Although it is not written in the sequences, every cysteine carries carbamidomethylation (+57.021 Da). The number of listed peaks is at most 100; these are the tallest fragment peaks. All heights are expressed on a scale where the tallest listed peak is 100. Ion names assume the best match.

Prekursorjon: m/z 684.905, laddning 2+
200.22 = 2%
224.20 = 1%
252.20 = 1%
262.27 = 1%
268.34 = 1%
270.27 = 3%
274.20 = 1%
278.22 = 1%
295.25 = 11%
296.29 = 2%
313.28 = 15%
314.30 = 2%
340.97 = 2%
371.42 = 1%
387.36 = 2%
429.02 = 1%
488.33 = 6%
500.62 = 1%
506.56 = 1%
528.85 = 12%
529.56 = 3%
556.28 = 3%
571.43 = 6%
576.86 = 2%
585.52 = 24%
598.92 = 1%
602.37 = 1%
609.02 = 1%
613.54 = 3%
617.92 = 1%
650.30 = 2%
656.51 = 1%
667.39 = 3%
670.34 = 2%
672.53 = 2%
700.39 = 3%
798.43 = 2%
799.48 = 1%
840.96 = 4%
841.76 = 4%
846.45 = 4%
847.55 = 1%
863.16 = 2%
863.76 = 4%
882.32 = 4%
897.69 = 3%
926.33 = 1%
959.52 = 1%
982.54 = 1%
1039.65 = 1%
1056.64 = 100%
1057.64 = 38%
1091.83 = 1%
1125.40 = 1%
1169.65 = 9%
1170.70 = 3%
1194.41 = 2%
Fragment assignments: {"274.20": "y2", "295.25": "b3-H2O", "313.28": "b3", "528.85": "y9++", "571.43": "y5", "585.52": "y10++", "798.43": "b7", "799.48": "b7 13C", "846.45": "y7", "847.55": "y7 13C", "982.54": "b9", "1056.64": "y9", "1057.64": "y9 13C", "1169.65": "y10", "1170.70": "y10 13C"}
Best candidate: AKIPLCDALIVR, high, 99%
Elemental formula: C61H109N17O16S | Explained intensity: 72% | Backbone bonds with an ion: 6 of 11

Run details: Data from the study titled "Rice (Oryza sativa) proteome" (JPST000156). The sample analysed here came from Oryza sativa. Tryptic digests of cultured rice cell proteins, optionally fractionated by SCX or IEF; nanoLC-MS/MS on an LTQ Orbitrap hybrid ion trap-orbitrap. Sample details: material: undifferentiated cultured cells; extract: tryptic digest. The protease here was trypsin. Spectrometer: LTQ Orbitrap. Fragment masses are of low resolution, good to about 0.5 m/z.